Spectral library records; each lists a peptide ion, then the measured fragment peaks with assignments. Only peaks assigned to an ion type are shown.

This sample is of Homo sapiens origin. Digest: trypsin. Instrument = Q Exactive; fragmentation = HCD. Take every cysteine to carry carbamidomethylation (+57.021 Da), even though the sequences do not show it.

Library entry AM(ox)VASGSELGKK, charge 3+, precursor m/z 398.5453
> 102.055 342 = E immonium
> 127.050 39 = internal-SG-H2O
> 129.102 1000 = y1-H2O
> 130.086 261 = y1-NH3
> 131.081 93 = internal-AS-CO
> 143.118 354 = internal-VA-CO
> 145.061 62 = internal-SG
> 147.112 382 = y1
> 155.081 229 = b2-CH4SO
> 159.076 88 = internal-AS
> 171.112 293 = internal-VA
> 186.123 371 = internal-GK
> 189.087 43 = internal-SE-CO
> 199.071 63 = internal-SE-H2O
> 217.082 54 = internal-SE
> 219.079 554 = b2
> 219.116 189 = internal-M(ox)V-CO
> 223.160 102 = y4^2
> 240.134 64 = internal-VAS-H2O
> 243.134 255 = internal-EL
> 247.111 72 = internal-M(ox)V
> 254.149 53 = b3-CH4SO
> 257.197 24 = y2-H2O
> 258.145 40 = internal-VAS
> 274.103 35 = internal-GSE
> 275.207 106 = y2
> 278.676 136 = y5-H2O^2
> 299.207 73 = internal-LGK
> 318.148 220 = b3
> 325.186 40 = b4-CH4SO
> 331.195 37 = y6^2
> 332.228 609 = y3
> 359.707 74 = y7^2
> 361.135 38 = internal-SGSE
> 377.212 66 = p-CH4SO^3
> 377.544 80 = p-CH4SO^3 isotope
> 389.184 50 = b4
> 394.218 81 = y8-H2O^2
> 403.224 248 = y8^2
> 412.218 50 = b5-CH4SO
> 429.737 75 = y9-H2O^2
> 438.742 174 = y9^2
> 445.312 557 = y4
> 469.239 117 = b6-CH4SO
> 479.269 61 = y10-H2O^2
> 488.275 58 = y10^2
> 556.270 121 = b7-CH4SO
> 556.343 117 = y5-H2O
> 574.354 173 = y5
> 661.385 172 = y6
> 685.315 120 = b8-CH4SO
> 700.397 39 = y7-H2O
> 718.407 354 = y7
> 787.428 99 = y8-H2O
> 805.439 907 = y8
> 858.464 62 = y9-H2O
> 876.475 543 = y9
ID confidence: 99%

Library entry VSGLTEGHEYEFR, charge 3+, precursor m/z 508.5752
> 102.055 29 = E immonium
> 110.071 152 = H immonium
> 117.066 33 = internal-SG-CO
> 120.081 72 = F immonium
> 136.075 31 = Y immonium
> 143.118 248 = internal-GL-CO
> 145.060 52 = internal-SG
> 158.092 50 = y1-NH3
> 159.113 514 = a2
> 167.092 43 = internal-GH-CO
> 169.097 42 = b2-H2O
> 171.112 117 = internal-GL
> 175.119 226 = y1
> 187.107 310 = b2
> 187.144 36 = internal-LT-CO
> 195.087 97 = internal-GH
> 197.128 35 = internal-LT-H2O
> 203.102 83 = internal-TE-CO
> 213.087 27 = internal-TE-H2O
> 215.139 74 = internal-LT
> 226.118 147 = y3^2
> 231.098 92 = internal-TE
> 240.134 34 = internal-SGL-H2O
> 244.129 59 = b3
> 254.149 79 = internal-GLT-H2O
> 258.145 141 = internal-SGL
> 267.108 42 = internal-HE
> 272.160 88 = internal-GLT
> 288.119 45 = internal-TEG
> 305.160 57 = y2-NH3
> 306.119 35 = internal-EGH-H2O
> 322.187 625 = y2
> 324.130 94 = internal-EGH
> 359.192 71 = internal-SGLT
> 425.177 28 = internal-TEGH
> 440.700 242 = y6^2
> 451.228 104 = y3
> 453.173 16 = internal-EGHE
> 460.204 17 = y7-H2O^2
> 469.211 303 = y7^2
> 524.727 138 = y8-H2O^2
> 533.733 140 = y8^2
> 559.212 16 = internal-HEYE
> 575.250 112 = y9-H2O^2
> 584.255 591 = y9^2
> 614.292 417 = y4
> 631.791 40 = y10-H2O^2
> 640.798 120 = y10^2
> 660.303 123 = y11-H2O^2
> 669.307 370 = y11^2
> 703.818 137 = y12-H2O^2
> 712.823 550 = y12^2
> 725.321 53 = y5-H2O
> 726.311 17 = y5-NH3
> 743.333 584 = y5
> 880.392 412 = y6
> 920.387 37 = y7-NH3
> 937.413 1000 = y7
> 1048.446 85 = y8-H2O
> 1066.456 560 = y8
> 1149.491 38 = y9-H2O
> 1167.504 522 = y9
ID confidence: 99%

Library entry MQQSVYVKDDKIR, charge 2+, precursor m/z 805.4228
> 101.071 111 = Q immonium
> 104.053 306 = M immonium
> 136.075 32 = Y immonium
> 175.119 152 = y1
> 198.087 16 = internal-QS-H2O
> 216.098 57 = internal-QS
> 232.111 37 = a2
> 243.080 130 = b2-NH3
> 257.124 78 = internal-QQ
> 260.106 540 = b2
> 288.203 34 = y2
> 297.155 49 = internal-QSV-H2O
> 315.165 35 = internal-QSV
> 371.138 46 = b3-NH3
> 388.164 208 = b3
> 416.297 263 = y3
> 443.224 12 = internal-QQSV
> 457.186 153 = b4-H2O
> 475.196 138 = b4
> 478.229 16 = internal-QSVY
> 518.792 26 = y8^2
> 531.324 257 = y4
> 546.271 29 = a5
> 556.253 91 = b5-H2O
> 574.265 35 = b5
> 589.260 31 = b10-NH3^2
> 611.844 47 = y10^2
> 646.351 175 = y5
> 666.865 86 = y11-H2O^2
> 667.362 155 = y11-NH3^2
> 675.870 150 = y11^2
> 730.895 92 = y12-H2O^2
> 731.389 180 = y12-NH3^2
> 737.322 12 = b6
> 739.899 88 = y12^2
> 757.419 15 = y6-NH3
> 774.445 388 = y6
> 796.416 70 = p-H2O^2
> 796.911 134 = p-NH3^2
> 873.512 373 = y7
> 1018.564 12 = y8-H2O
> 1019.552 36 = y8-NH3
> 1036.575 1000 = y8
> 1079.510 56 = b9
> 1135.643 291 = y9
> 1194.539 59 = b10
> 1204.664 34 = y10-H2O
> 1205.657 41 = y10-NH3
> 1222.675 573 = y10
> 1332.729 54 = y11-H2O
> 1333.711 149 = y11-NH3
> 1350.735 404 = y11
ID confidence: 99%

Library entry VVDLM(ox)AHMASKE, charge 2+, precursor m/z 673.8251
> 102.055 46 = E immonium
> 110.071 109 = H immonium
> 148.060 47 = y1
> 171.149 1000 = a2
> 199.144 327 = b2
> 276.155 145 = y2
> 314.170 432 = b3
> 328.186 39 = internal-VDL
> 340.143 42 = internal-AHM
> 363.187 133 = y3
> 376.152 55 = internal-DLM(ox)
> 399.259 40 = a4
> 427.253 54 = b4
> 434.224 116 = y4
> 475.221 43 = internal-VDLM(ox)
> 485.245 43 = y9-CH4SO^2
> 517.241 103 = y9^2
> 542.756 107 = y10-CH4SO^2
> 565.264 144 = y5
> 574.755 175 = y10^2
> 592.294 61 = y11-CH4SO^2
> 624.289 106 = y11^2
> 641.826 161 = p-CH4SO^2
> 702.321 187 = y6
> 754.387 41 = a7
> 773.357 265 = y7
> 782.387 79 = b7
> 849.424 39 = b8-CH4SO
> 856.395 152 = y8-CH4SO
> 913.423 69 = b8
> 920.385 172 = y8
> 969.480 105 = y9-CH4SO
> 984.457 72 = b9
> 1007.494 42 = b10-CH4SO
> 1033.476 140 = y9
> 1053.478 51 = b10-H2O
> 1071.493 47 = b10
> 1084.506 406 = y10-CH4SO
> 1148.503 528 = y10
> 1247.577 67 = y11
ID confidence: 99%

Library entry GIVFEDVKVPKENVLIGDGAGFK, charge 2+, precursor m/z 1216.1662
> 120.081 38 = F immonium
> 129.102 111 = y1-H2O
> 143.118 47 = a2
> 147.112 35 = y1
> 171.112 98 = b2
> 219.149 28 = internal-VF-CO
> 228.170 35 = internal-VK
> 247.144 55 = internal-VF
> 270.181 254 = b3
> 277.118 46 = internal-FE
> 294.181 37 = y2
> 344.144 20 = internal-EDV
> 351.202 96 = y3
> 376.186 32 = internal-VFE
> 389.254 31 = a4
> 392.144 132 = internal-FED
> 417.248 66 = b4
> 422.239 43 = y4
> 442.265 28 = internal-DVKV
> 479.260 391 = y5
> 491.212 173 = internal-VFED
> 518.296 35 = a5
> 546.291 64 = b5
> 568.307 38 = internal-PKENV
> 594.286 63 = y6
> 633.327 29 = a6
> 643.307 51 = b6-H2O
> 651.308 449 = y7
> 661.317 212 = b6
> 681.390 57 = internal-PKENVL
> 722.891 60 = y14^2
> 732.391 85 = a7
> 742.374 56 = b7-H2O
> 760.385 263 = b7
> 764.391 188 = y8
> 772.426 21 = y15^2
> 836.474 32 = y16^2
> 877.475 146 = y9
> 886.007 94 = y17^2
> 888.480 84 = b8
> 943.521 39 = y18^2
> 959.553 59 = a9
> 969.538 120 = b9-H2O
> 976.543 39 = y10
> 987.548 752 = b9
> 1081.574 54 = y20^2
> 1090.587 72 = y11
> 1131.111 31 = y21^2
> 1207.156 60 = p-H2O^2
> 1207.658 104 = p-NH3^2
> 1219.628 55 = y12
> 1347.725 30 = y13
> 1426.766 65 = y14-H2O
> 1444.775 1000 = y14
> 1525.835 28 = y15-H2O
> 1526.838 30 = y15-H2O isotope
> 1543.844 211 = y15
> 1554.850 32 = b14
> 1667.937 36 = b15
> 1671.941 125 = y16
> 1771.010 32 = y17
> 1781.018 59 = b16
> 1886.039 26 = y18
> 1953.069 43 = b18
ID confidence: 99%

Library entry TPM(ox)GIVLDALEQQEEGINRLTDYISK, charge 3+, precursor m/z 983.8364
> 102.055 44 = E immonium
> 129.102 221 = y1-H2O
> 130.086 68 = y1-NH3
> 136.075 152 = Y immonium
> 147.112 234 = y1
> 171.112 311 = a2
> 181.096 35 = b2-H2O
> 187.070 42 = internal-DA
> 199.108 155 = b2
> 201.123 35 = internal-IS
> 205.064 56 = internal-M(ox)G
> 213.160 38 = internal-IV
> 216.134 82 = y2-H2O
> 234.144 491 = y2
> 243.135 33 = internal-LE
> 245.095 56 = internal-PM(ox)
> 258.107 39 = internal-EQ
> 282.144 75 = b3-CH4SO
> 302.116 55 = internal-PM(ox)G
> 318.148 241 = a3
> 328.131 47 = b3-H2O
> 339.165 49 = b4-CH4SO
> 346.142 47 = b3
> 347.228 85 = y3
> 403.164 278 = b4
> 415.200 168 = internal-PM(ox)GI
> 417.216 42 = internal-M(ox)GIV
> 452.250 72 = b5-CH4SO
> 488.253 308 = a5
> 498.237 47 = b5-H2O
> 510.291 444 = y4
> 514.269 66 = internal-PM(ox)GIV
> 516.247 369 = b5
> 551.317 60 = b6-CH4SO
> 597.302 58 = b6-H2O
> 615.315 194 = b6
> 625.318 67 = y5
> 704.875 40 = y12^2
> 726.370 47 = y6
> 839.445 40 = y7
> 843.432 50 = b8
> 888.942 58 = y15-NH3^2
> 897.454 147 = y15^2
> 950.146 184 = y25^3
> 950.479 447 = y25^3 isotope
> 961.973 223 = y16^2
> 1018.516 64 = y17^2
> 1027.539 64 = b10
> 1054.032 345 = y18^2
> 1111.545 409 = y19^2
> 1168.089 647 = y20^2
> 1217.625 1000 = y21^2
> 1220.594 44 = b22^2
> 1279.702 148 = y11
> 1302.678 395 = y23^2
> 1344.200 62 = y24-CH4SO^2
> 1376.193 76 = y24^2
> 1408.733 61 = y12
ID confidence: 99%